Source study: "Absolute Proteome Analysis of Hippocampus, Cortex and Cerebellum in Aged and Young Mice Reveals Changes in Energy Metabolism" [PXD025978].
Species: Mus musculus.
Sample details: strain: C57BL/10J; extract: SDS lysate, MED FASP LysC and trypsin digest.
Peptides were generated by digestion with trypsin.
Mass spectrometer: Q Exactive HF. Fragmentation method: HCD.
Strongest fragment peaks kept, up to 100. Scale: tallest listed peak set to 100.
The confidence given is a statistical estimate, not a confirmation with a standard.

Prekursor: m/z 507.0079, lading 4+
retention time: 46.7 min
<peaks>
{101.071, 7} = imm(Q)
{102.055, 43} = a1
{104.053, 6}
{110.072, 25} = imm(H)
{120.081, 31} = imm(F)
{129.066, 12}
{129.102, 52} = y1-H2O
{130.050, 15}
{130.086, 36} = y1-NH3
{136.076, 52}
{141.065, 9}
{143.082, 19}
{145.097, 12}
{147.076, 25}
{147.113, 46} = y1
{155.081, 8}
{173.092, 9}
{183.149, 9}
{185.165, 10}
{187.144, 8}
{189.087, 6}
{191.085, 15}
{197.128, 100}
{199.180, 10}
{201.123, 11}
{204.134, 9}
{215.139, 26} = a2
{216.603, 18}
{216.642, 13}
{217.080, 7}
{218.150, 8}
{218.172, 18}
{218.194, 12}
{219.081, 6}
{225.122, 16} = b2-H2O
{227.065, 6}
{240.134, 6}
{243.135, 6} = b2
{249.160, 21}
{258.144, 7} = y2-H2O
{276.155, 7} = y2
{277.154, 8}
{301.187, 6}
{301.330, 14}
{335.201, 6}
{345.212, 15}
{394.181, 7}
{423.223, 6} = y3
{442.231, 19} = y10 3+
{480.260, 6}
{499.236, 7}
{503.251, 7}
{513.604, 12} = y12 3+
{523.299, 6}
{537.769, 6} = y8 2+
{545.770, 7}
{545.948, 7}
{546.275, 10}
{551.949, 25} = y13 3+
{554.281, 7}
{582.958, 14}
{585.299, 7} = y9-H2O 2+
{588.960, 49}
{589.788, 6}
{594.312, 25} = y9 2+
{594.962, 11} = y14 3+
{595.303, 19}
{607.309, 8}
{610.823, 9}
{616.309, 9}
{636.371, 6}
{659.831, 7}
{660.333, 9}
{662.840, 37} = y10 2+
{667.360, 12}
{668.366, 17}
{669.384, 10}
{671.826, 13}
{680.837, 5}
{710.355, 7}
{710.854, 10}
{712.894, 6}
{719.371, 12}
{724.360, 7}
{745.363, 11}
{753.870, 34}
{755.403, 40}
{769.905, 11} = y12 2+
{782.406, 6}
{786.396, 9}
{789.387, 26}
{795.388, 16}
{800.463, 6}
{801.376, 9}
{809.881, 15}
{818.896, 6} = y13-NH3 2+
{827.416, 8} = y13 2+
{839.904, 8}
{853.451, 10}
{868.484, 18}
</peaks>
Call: ELEDTLHIRHTQEFEK (firm, 99%)
Calculated monoisotopic mass: 2023.9963 Da
Matched intensity: 32%
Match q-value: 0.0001
Protein: RB1-inducible coiled-coil protein 1 (Rb1cc1, Q9ESK9)
Protein positions: 986-1001
Precursor neutral mass: 2024.002 Da